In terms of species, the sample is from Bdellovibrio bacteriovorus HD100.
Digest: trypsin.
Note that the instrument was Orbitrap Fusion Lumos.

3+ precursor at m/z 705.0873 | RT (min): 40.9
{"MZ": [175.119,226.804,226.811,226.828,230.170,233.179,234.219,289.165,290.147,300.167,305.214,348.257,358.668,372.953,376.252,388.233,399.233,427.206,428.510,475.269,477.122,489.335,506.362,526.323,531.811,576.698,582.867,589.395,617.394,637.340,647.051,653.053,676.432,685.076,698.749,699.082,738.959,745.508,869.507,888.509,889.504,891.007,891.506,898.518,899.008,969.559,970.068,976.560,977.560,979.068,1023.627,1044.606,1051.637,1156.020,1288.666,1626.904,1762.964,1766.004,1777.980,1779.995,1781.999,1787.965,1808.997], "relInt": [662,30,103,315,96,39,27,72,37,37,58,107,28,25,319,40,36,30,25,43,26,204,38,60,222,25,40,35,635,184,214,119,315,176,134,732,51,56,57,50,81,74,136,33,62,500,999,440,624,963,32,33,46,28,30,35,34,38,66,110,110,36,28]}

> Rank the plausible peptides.
(tmtpro)-AK(tmtpro)NEIGVRPLHDR (secure, 99%)

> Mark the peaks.
175.119: y1+ | 290.147: y2+ | 427.206: y3+ | 637.340: y5+ | 475.269: y8++ | 531.811: y9++ | 869.507: y12++ | 376.252: b1+ | 1051.637: b4+ | 526.323: b4++ | 582.867: b5++ | 738.959: b8++ | 970.068: b12++ | 1044.606: y9-H2O+ | 1288.666: y11-NH3+ | 348.257: a1+ | 699.082: parent-H2O+++ | 305.214: whole tag

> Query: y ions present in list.
y1, y2, y3, y5, y8, y9 and y12.